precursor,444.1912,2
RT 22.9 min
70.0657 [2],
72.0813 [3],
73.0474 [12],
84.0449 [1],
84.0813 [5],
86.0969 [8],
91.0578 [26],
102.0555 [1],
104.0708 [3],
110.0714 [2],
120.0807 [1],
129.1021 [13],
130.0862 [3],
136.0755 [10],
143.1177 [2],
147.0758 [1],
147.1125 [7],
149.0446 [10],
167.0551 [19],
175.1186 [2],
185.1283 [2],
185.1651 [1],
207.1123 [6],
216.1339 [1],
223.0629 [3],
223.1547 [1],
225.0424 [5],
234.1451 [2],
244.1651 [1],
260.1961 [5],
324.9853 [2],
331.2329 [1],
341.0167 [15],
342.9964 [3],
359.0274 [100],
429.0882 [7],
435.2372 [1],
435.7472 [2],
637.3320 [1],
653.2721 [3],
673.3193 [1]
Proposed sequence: AYGGSMCAK
Confidence: 90%
Mods: none; Mass error: +0.2 ppm; Explained intensity: 16%; Backbone bonds with an ion: 2 of 8; From protein: Large ribosomal subunit protein eL34 (RPL34, P49207); Measured neutral mass: 886.368 Da; Order not shown by the fragments: A1-Y2, G3-A8
Marked peaks:
70.0657 [2] = none,
72.0813 [3] = none,
73.0474 [12] = none,
84.0449 [1] = none,
84.0813 [5] = imm K-17,
86.0969 [8] = none,
91.0578 [26] = none,
102.0555 [1] = none,
104.0708 [3] = none,
110.0714 [2] = none,
120.0807 [1] = none,
129.1021 [13] = y1-18,
130.0862 [3] = y1-17,
136.0755 [10] = imm Y,
143.1177 [2] = none,
147.0758 [1] = none,
147.1125 [7] = y1,
149.0446 [10] = none,
167.0551 [19] = none,
175.1186 [2] = none,
185.1283 [2] = none,
185.1651 [1] = none,
207.1123 [6] = a2,
216.1339 [1] = none,
223.0629 [3] = none,
223.1547 [1] = none,
225.0424 [5] = none,
234.1451 [2] = none,
244.1651 [1] = none,
260.1961 [5] = none,
324.9853 [2] = none,
331.2329 [1] = none,
341.0167 [15] = none,
342.9964 [3] = none,
359.0274 [100] = none,
429.0882 [7] = none,
435.2372 [1] = none,
435.7472 [2] = none,
637.3320 [1] = none,
653.2721 [3] = y7,
673.3193 [1] = none

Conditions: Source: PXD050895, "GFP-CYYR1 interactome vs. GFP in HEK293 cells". Sample origin: Homo sapiens. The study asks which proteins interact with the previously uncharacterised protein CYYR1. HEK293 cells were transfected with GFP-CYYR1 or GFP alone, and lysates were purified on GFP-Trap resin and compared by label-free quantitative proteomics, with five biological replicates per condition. The sample: strain: HEK293; material: cell lysate; extract: GFP-Trap affinity pull-down. Proteins were subjected to digestion with trypsin. Fragmentation: HCD; instrument: Q Exactive HF-X.